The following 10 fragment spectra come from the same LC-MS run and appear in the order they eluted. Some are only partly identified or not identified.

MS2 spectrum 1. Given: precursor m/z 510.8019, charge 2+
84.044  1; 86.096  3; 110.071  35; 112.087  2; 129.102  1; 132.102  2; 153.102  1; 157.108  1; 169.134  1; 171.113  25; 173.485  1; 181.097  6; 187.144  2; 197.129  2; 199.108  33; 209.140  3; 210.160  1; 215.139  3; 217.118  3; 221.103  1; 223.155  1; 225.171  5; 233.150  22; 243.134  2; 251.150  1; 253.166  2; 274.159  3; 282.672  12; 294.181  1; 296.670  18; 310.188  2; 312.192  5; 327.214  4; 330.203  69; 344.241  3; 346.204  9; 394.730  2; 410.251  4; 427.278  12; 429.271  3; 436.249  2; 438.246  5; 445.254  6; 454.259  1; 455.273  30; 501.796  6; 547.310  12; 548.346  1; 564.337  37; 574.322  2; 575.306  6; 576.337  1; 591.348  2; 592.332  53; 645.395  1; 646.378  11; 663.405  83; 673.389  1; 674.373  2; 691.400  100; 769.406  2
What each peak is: 132.102 (y1), 233.150 (y2), 330.203 (y3), 429.271 (y4), 327.214 (b3), 455.273 (b4), 592.332 (b5), 296.670 (b5++), 691.400 (b6), 346.204 (b6++), 394.730 (b7++), 445.254 (b8++), 215.139 (y2-H2O), 312.192 (y3-H2O), 253.166 (b2-NH3), 310.188 (b3-NH3), 438.246 (b4-NH3), 574.322 (b5-H2O), 575.306 (b5-NH3), 673.389 (b6-H2O), 674.373 (b6-NH3), 436.249 (b8-H2O++), 427.278 (a4), 564.337 (a5), 663.405 (a6), 501.796 (parent-H2O++), 169.134 (int VP-CO), 171.113 (int LG), 181.097 (int PT-H2O), 197.129 (int VP), 199.108 (int PT), 84.044 (immonium Q-NH3), 86.096 (immonium L/I), 110.071 (immonium H), 112.087 (immonium R-NH3)
Hits:
1. RLGQHVPTL	firm

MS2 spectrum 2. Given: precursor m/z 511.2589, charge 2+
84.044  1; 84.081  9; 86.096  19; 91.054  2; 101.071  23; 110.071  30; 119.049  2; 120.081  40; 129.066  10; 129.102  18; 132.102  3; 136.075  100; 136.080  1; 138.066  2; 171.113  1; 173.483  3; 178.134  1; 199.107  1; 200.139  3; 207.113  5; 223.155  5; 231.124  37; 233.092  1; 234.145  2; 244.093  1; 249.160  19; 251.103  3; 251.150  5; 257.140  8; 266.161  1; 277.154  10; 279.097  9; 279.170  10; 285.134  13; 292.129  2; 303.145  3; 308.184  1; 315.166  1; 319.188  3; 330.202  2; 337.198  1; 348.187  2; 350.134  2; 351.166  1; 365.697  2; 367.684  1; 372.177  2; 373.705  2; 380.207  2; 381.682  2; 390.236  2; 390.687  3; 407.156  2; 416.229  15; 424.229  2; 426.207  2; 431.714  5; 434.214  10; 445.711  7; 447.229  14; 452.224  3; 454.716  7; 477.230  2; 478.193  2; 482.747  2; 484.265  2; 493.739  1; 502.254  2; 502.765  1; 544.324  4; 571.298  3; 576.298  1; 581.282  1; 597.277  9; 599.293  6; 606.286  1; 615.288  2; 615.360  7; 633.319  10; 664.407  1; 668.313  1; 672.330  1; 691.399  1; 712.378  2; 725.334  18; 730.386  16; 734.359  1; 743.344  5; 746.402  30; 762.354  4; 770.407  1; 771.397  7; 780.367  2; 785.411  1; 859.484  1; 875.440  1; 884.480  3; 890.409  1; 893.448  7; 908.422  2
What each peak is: 132.102 (y1), 279.170 (y2), 416.229 (y3), 544.324 (y4), 615.360 (y5), 308.184 (y5++), 730.386 (y6), 365.697 (y6++), 893.448 (y7), 447.229 (y7++), 482.747 (y8++), 129.066 (b2), 292.129 (b3), 407.156 (b4), 478.193 (b5), 606.286 (b6), 743.344 (b7), 372.177 (b7++), 890.409 (b8), 445.711 (b8++), 712.378 (y6-H2O), 875.440 (y7-H2O), 725.334 (b7-H2O), 101.071 (a2), 502.254 (parent-H2O++), 200.139 (int AK), 251.103 (int YD-CO), 257.140 (int HF-CO), 266.161 (int KH), 279.097 (int YD), 285.134 (int HF), 315.166 (int DAK), 337.198 (int AKH), 350.134 (int AYD), 452.224 (int DAKH), 484.265 (int AKHF), 84.081 (immonium K-NH3), 86.096 (immonium L/I), 110.071 (immonium H), 120.081 (immonium F), 136.075 (immonium Y)
Hits:
1. GAYDAKHFL	firm

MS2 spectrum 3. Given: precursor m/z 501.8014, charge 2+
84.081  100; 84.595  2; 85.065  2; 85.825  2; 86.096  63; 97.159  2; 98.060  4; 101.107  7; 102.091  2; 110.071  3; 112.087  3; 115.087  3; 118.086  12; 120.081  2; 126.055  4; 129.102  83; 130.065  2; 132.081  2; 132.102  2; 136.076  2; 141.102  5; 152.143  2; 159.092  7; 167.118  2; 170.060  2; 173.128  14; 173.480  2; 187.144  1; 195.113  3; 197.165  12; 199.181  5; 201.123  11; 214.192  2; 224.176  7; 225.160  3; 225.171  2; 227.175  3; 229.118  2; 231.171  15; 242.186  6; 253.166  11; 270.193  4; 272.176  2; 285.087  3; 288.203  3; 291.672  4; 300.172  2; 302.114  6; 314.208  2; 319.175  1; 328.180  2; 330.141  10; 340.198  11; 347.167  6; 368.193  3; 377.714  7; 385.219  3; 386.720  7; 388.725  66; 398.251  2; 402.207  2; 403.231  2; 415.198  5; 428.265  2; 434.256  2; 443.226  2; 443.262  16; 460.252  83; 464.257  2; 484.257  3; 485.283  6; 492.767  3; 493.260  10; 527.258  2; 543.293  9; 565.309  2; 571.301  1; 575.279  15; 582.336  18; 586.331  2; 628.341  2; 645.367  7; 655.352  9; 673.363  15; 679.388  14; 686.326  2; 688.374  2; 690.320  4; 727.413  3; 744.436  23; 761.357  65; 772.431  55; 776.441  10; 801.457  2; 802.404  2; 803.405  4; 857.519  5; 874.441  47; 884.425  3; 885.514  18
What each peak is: 118.086 (y1), 231.171 (y2), 270.193 (b2), 398.251 (b3), 586.331 (b5), 673.363 (b6), 772.431 (b7), 386.720 (b7++), 885.514 (b8), 443.262 (b8++), 253.166 (b2-NH3), 655.352 (b6-H2O), 328.180 (b6-H2O++), 377.714 (b7-H2O++), 434.256 (b8-H2O++), 645.367 (a6), 744.436 (a7), 857.519 (a8), 86.096 (immonium L/I), 112.087 (immonium R-NH3)
Hits:
1. RLQTSSVLV	firm

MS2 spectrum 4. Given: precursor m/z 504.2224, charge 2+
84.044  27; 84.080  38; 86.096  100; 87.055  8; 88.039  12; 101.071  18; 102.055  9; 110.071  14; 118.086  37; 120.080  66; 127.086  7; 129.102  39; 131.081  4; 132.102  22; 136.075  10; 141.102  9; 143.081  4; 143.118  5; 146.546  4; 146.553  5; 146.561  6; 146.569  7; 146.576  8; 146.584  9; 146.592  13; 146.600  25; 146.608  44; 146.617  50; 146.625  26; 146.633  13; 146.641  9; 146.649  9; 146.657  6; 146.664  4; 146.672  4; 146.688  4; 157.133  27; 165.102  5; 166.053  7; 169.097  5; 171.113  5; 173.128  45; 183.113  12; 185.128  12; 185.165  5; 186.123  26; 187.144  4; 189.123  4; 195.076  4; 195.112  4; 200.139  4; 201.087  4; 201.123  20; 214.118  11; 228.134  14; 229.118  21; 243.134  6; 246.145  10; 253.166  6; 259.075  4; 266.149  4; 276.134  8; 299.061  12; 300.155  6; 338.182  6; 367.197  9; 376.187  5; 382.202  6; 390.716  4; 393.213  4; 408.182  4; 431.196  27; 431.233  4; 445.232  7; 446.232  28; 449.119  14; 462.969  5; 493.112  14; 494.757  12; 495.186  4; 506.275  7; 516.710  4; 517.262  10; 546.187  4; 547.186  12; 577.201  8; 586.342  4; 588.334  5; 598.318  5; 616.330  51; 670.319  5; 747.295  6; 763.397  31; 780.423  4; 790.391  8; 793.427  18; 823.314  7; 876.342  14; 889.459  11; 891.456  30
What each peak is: 132.102 (y1), 408.182 (y3), 823.314 (y7), 185.128 (b2), 300.155 (b3), 747.295 (b7), 876.342 (b8), 243.134 (y2-H2O), 157.133 (a2), 84.044 (immonium E-H2O), 86.096 (immonium L/I), 88.039 (immonium D), 101.071 (immonium Q), 102.055 (immonium E)
Hits:
1. ALDGDQM(ox)EL	fair
2. AEVMSDENI	speculative
More than one sequence is compatible with the scan.

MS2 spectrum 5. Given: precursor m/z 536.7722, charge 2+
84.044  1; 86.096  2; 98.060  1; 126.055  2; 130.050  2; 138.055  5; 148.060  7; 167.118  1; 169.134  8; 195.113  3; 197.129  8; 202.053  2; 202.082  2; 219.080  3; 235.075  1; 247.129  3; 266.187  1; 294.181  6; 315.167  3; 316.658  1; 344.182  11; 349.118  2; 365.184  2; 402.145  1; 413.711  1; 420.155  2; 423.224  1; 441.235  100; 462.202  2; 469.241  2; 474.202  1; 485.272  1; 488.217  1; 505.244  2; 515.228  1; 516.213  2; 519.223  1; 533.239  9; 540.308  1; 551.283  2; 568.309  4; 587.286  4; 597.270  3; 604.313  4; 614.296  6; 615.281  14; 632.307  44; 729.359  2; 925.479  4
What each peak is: 148.060 (y1), 247.129 (y2), 344.182 (y3), 441.235 (y4), 540.308 (y5), 219.080 (b2), 420.155 (b4), 533.239 (b5), 632.307 (b6), 729.359 (b7), 925.479 (b9), 130.050 (y1-H2O), 423.224 (y4-H2O), 402.145 (b4-H2O), 469.241 (b5-CH4SO), 515.228 (b5-H2O), 516.213 (b5-NH3), 568.309 (b6-CH4SO), 614.296 (b6-H2O), 615.281 (b6-NH3), 505.244 (a5), 604.313 (a6), 167.118 (int PP-CO), 169.134 (int VP-CO), 195.113 (int PP), 197.129 (int VP), 202.082 (int SN), 235.075 (int M(ox)S), 294.181 (int VPP), 315.167 (int SNL), 349.118 (int M(ox)SN), 462.202 (int M(ox)SNL), 84.044 (immonium E-H2O), 86.096 (immonium L/I)
Hits:
1. AM(ox)SNLVPPVE	firm

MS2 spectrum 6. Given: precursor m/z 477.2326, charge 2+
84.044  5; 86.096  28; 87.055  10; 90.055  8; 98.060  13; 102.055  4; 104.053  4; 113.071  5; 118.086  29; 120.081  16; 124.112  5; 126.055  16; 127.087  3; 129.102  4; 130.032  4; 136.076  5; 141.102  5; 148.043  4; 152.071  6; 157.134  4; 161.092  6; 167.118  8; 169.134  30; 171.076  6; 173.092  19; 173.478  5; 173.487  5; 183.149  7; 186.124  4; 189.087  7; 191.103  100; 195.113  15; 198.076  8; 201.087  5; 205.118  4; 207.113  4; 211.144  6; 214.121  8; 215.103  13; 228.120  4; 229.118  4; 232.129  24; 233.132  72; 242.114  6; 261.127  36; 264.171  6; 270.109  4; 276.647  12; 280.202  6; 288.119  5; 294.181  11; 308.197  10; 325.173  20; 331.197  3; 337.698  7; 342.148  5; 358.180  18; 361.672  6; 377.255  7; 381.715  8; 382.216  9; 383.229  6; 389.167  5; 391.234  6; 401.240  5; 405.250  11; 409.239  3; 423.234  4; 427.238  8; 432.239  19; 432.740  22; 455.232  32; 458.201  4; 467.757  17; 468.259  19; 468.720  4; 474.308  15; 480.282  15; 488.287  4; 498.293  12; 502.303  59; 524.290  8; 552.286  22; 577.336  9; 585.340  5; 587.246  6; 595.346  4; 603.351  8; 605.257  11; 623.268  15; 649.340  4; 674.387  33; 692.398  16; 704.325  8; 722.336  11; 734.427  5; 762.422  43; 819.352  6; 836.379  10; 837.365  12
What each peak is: 118.086 (y1), 232.129 (y2), 331.197 (y3), 189.087 (b2), 389.167 (b4), 623.268 (b6), 722.336 (b7), 836.379 (b8), 214.121 (y2-H2O), 215.103 (y2-NH3), 171.076 (b2-H2O), 242.114 (b3-H2O), 605.257 (b6-H2O), 704.325 (b7-H2O), 819.352 (b8-NH3), 161.092 (a2), 468.720 (parent-NH3++), 84.044 (immonium E-H2O), 87.055 (immonium N), 102.055 (immonium E), 120.081 (immonium F)
Hits:
1. TSAESFVNV	good
Likely interfering peptide: M(ox)LPPPPLTA [z=2] - 90.055 (y1), 191.103 (y2), 261.127 (b2), 358.180 (b3), 401.240 (y4), 455.232 (b4), 498.293 (y5), 552.286 (b5), 595.346 (y6), 649.340 (b6), 692.398 (y7), 762.422 (b7)

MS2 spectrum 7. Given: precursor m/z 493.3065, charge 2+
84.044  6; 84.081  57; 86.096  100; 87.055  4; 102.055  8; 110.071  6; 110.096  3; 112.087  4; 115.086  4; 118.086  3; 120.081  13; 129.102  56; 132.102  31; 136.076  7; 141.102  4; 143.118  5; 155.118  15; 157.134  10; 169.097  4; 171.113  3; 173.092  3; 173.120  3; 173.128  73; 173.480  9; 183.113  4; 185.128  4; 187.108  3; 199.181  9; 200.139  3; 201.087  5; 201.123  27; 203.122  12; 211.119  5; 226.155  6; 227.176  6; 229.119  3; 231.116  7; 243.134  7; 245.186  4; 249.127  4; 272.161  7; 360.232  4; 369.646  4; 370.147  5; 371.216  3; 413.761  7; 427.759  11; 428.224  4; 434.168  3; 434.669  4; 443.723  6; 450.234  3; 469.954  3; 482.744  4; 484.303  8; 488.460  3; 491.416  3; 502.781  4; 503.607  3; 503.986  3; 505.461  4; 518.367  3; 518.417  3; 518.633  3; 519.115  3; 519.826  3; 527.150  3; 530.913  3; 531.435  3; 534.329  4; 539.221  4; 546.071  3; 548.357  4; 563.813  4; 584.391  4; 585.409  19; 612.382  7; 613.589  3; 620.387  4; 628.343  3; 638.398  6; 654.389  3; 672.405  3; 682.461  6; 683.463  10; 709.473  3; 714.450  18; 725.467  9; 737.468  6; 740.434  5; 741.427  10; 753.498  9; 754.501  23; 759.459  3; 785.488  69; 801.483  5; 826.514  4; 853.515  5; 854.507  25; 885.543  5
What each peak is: 132.102 (y1), 245.186 (y2), 585.409 (y5), 714.450 (y6), 785.488 (y7), 201.123 (b2), 272.161 (b3), 628.343 (b6), 741.427 (b7), 371.216 (b7++), 854.507 (b8), 427.759 (b8++), 227.176 (y2-H2O), 183.113 (b2-H2O), 173.128 (a2), 826.514 (a8), 484.303 (parent-H2O++), 157.134 (int LA-CO), 173.092 (int AE-CO), 185.128 (int LA), 201.087 (int AE), 428.224 (int AEAR), 84.044 (immonium E-H2O), 86.096 (immonium L/I), 102.055 (immonium E), 112.087 (immonium R-NH3)
Hits:
1. SLAEARLLL	firm

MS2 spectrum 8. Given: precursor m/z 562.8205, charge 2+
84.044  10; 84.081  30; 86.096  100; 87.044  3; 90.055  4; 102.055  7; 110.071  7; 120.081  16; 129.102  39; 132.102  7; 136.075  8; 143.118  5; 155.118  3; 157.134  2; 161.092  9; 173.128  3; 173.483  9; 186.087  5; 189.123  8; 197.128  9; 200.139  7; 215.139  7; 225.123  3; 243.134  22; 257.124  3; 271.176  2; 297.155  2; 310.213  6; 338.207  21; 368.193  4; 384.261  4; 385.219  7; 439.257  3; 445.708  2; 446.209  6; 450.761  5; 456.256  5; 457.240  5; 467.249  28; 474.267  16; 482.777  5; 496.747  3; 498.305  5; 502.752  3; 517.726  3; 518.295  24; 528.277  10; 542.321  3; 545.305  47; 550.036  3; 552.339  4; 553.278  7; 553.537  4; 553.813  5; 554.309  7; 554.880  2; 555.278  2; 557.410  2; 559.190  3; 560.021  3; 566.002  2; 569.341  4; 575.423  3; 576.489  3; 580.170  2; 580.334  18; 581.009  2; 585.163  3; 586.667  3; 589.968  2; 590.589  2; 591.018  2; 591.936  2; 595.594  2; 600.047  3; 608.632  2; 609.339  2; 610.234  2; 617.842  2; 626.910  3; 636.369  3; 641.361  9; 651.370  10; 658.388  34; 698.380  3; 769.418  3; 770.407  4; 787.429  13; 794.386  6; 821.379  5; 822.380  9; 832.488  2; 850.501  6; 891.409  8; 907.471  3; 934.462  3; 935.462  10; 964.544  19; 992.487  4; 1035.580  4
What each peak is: 90.055 (y1), 161.092 (y2), 474.267 (y5), 545.305 (y6), 658.388 (y7), 787.429 (y8), 450.761 (y9++), 225.123 (b2), 338.207 (b3), 467.249 (b4), 580.334 (b5), 651.370 (b6), 850.501 (b8), 964.544 (b9), 482.777 (b9++), 1035.580 (b10), 518.295 (b10++), 257.124 (y3-H2O), 457.240 (y5-NH3), 528.277 (y6-NH3), 641.361 (y7-NH3), 769.418 (y8-H2O), 770.407 (y8-NH3), 832.488 (b8-H2O), 84.044 (a1), 197.128 (a2), 310.213 (a3), 439.257 (a4), 552.339 (a5), 553.813 (parent-H2O++), 554.309 (parent-NH3++), 186.087 (int AN), 200.139 (int AK), 215.139 (int LE-CO), 243.134 (int LE), 271.176 (int AKA), 384.261 (int IAKA), 385.219 (int AKAN), 84.081 (immonium K-NH3), 86.096 (immonium L/I), 102.055 (immonium E)
Hits:
1. (pyro)-QLLEIAKANAA	firm

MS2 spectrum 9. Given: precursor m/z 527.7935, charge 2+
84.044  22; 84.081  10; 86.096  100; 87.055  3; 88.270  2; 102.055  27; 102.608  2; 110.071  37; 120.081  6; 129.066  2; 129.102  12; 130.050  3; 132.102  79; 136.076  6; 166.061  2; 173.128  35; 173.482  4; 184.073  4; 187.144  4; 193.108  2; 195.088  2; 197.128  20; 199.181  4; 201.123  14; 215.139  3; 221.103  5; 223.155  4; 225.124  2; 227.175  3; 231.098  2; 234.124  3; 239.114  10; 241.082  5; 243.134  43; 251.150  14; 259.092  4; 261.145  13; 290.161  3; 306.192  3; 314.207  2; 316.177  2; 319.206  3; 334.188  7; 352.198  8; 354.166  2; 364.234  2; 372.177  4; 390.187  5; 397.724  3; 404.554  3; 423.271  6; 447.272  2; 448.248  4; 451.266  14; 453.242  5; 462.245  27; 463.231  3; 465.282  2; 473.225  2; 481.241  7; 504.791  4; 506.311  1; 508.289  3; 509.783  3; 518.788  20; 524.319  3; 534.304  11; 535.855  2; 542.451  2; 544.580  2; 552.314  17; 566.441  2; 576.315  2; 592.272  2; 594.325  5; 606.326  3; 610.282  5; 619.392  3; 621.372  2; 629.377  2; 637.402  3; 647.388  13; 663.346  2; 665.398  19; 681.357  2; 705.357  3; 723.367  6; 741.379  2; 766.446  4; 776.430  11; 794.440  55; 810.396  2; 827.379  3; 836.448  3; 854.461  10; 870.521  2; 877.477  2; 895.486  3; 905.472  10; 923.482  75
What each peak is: 132.102 (y1), 261.145 (y2), 390.187 (y3), 741.379 (y6), 854.461 (y7), 201.123 (b2), 314.207 (b3), 451.266 (b4), 552.314 (b5), 665.398 (b6), 794.440 (b7), 397.724 (b7++), 923.482 (b8), 462.245 (b8++), 243.134 (y2-H2O), 372.177 (y3-H2O), 723.367 (y6-H2O), 836.448 (y7-H2O), 534.304 (b5-H2O), 647.388 (b6-H2O), 776.430 (b7-H2O), 905.472 (b8-H2O), 453.242 (b8-H2O++), 173.128 (a2), 423.271 (a4), 524.319 (a5), 637.402 (a6), 766.446 (a7), 895.486 (a8), 518.788 (parent-H2O++), 187.144 (int TL-CO), 197.128 (int TL-H2O), 199.181 (int LL-CO), 215.139 (int TL), 221.103 (int HT-H2O), 223.155 (int LH-CO), 227.175 (int LL), 231.098 (int EE-CO), 239.114 (int HT), 241.082 (int EE-H2O), 251.150 (int LH), 259.092 (int EE), 334.188 (int LHT-H2O), 352.198 (int LHT), 364.234 (int LLH), 465.282 (int LLHT), 473.225 (int TLEE), 481.241 (int HTLE), 84.044 (immonium E-H2O), 86.096 (immonium L/I), 102.055 (immonium E), 110.071 (immonium H)
Hits:
1. SLLHTLEEL	firm

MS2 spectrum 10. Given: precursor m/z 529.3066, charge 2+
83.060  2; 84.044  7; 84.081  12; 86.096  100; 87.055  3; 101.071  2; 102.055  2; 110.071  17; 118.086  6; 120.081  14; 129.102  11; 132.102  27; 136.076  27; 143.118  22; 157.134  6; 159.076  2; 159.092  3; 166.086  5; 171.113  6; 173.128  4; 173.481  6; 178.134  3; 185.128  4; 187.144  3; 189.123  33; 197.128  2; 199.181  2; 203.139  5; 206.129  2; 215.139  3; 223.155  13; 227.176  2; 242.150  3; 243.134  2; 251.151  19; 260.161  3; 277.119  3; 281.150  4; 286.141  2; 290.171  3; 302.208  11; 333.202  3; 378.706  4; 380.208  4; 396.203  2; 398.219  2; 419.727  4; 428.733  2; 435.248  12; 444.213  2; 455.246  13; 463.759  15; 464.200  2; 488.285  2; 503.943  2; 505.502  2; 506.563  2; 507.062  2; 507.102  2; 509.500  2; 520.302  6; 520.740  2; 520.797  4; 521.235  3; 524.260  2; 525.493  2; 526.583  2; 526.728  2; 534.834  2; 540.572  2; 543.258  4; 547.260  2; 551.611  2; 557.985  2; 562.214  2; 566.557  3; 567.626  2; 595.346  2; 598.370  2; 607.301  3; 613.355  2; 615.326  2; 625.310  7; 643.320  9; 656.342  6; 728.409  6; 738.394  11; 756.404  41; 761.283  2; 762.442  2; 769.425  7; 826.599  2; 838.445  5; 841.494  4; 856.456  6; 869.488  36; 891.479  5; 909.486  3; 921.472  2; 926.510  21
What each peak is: 132.102 (y1), 189.123 (y2), 302.208 (y3), 251.151 (b2), 398.219 (b3), 643.320 (b6), 756.404 (b7), 378.706 (b7++), 869.488 (b8), 435.248 (b8++), 926.510 (b9), 463.759 (b9++), 171.113 (y2-H2O), 380.208 (b3-H2O), 524.260 (b5-H2O), 625.310 (b6-H2O), 738.394 (b7-H2O), 223.155 (a2), 615.326 (a6), 728.409 (a7), 841.494 (a8), 520.302 (parent-H2O++), 520.797 (parent-NH3++), 187.144 (int TL-CO), 197.128 (int TL-H2O), 199.181 (int LL-CO), 215.139 (int TL), 227.176 (int LL), 86.096 (immonium L/I), 110.071 (immonium H), 120.081 (immonium F)
Hits:
1. HLFGSTLLGI	firm

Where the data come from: The biological material was derived from Homo sapiens. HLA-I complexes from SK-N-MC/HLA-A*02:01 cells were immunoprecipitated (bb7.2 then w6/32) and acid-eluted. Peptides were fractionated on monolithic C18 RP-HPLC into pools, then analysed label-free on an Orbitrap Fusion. Conditions of this sample: run type: fraction series; strain: SK-N-MC expressing HLA-A*02:01; material: cells; health: Ewing sarcoma; treatment: interferon gamma; dose: 100 IU/mL; time: 24 h; extract: HLA class I peptides (bb7.2 immunoprecipitation); fraction: 8. Which protease was used? None; the peptides were measured undigested. These are HCD spectra acquired on Orbitrap Fusion.